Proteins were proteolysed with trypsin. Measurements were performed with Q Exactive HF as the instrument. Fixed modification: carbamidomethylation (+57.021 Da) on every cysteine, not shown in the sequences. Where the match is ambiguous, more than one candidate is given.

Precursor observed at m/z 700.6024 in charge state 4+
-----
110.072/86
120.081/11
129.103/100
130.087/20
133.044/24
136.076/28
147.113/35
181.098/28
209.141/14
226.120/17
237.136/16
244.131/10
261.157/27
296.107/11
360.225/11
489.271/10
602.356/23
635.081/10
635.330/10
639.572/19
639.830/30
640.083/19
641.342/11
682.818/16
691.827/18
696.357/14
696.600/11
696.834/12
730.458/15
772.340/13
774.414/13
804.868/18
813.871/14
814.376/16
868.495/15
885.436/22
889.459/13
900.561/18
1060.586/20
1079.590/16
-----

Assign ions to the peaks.
129.10: y_1-H2O
110.07: immonium H
147.11: y_1
181.10: b_2-CH4SO
136.08: immonium Y
261.16: y_2
133.04: immonium C(cam)
602.36: y_5
885.44: b_7
1060.59: y_9
130.09: y_1-NH3
900.56: y_8
804.87: b_14-H2O++
237.14: internal-HV
814.38: b_14++ iso1
730.46: y_6
813.87: b_14++
696.36: parent-NH3++++
209.14: internal-HV-CO
889.46: y_16++
772.34: b_6
774.41: y_14++
696.83: b_12-H2O++
360.23: y_3
244.13: y_2-NH3
489.27: y_4

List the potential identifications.
M[Oxidation]PHVQYIHTEASESLCGLKLEVNK
Reliability: 99%

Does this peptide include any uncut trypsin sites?
1 found, after K19.

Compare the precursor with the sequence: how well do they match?
Calc. m/z 700.6006, error +2.6 ppm.

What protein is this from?
Metalloproteinase inhibitor 3 (TIMP3, P35625), residues 76 to 99.